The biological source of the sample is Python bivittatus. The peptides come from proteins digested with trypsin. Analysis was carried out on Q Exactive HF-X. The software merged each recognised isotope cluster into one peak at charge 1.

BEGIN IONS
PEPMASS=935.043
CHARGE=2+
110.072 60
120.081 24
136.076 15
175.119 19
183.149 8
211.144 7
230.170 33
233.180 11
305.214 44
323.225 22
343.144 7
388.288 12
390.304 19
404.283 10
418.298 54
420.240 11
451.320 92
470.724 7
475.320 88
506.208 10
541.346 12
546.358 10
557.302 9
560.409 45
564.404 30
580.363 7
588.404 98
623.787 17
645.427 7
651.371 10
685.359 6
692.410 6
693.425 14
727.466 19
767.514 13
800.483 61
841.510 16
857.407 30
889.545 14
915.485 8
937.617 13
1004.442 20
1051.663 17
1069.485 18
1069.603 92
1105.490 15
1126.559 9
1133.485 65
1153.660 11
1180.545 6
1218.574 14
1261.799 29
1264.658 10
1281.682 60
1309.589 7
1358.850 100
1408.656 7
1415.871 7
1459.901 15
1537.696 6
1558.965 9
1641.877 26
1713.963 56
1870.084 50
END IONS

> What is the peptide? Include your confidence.
  [TMTpro]-LGIPDPMNYIK[TMTpro] (very strong, 99%)

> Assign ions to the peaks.
y1 (451.320), y2 (564.404), y3 (727.466), y4 (841.510), y6 (1069.603), y8 (1281.682), b1 (418.298), b2 (475.320), b3 (588.404), b5 (800.483), y8-NH3 (1264.658), a1 (390.304), a3 (560.409), internal-IP-CO (183.149), internal-IP (211.144), internal-PMN (343.144), internal-PMNY (506.208), imm Y (136.076), whole tag (305.214)